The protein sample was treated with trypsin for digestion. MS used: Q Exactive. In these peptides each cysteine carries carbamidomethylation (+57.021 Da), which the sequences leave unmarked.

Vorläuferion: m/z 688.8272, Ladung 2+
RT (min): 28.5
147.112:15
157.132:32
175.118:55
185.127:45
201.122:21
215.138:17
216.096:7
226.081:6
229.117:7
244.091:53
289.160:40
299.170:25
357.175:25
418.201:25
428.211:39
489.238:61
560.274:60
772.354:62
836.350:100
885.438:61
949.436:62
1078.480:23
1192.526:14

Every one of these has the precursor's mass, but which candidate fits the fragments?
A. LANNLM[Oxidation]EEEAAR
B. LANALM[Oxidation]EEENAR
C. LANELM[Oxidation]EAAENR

Select C (LANELM[Oxidation]EAAENR). The b and y ions that match come to 5 for A, 6 for B and 12 for C.

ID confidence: very high
Peak assignments: y1 (175.118), y2 (289.160), y3 (418.201), y4 (489.238), y5 (560.274), y7 (836.350), y8 (949.436), y9 (1078.480), y10 (1192.526), b2 (185.127), b3 (299.170), b4 (428.211), y7-CH4SO (772.354), y8-CH4SO (885.438), a2 (157.132), int. NE-CO (216.096), int. NE-H2O (226.081), int. NE (244.091), int. NEL (357.175)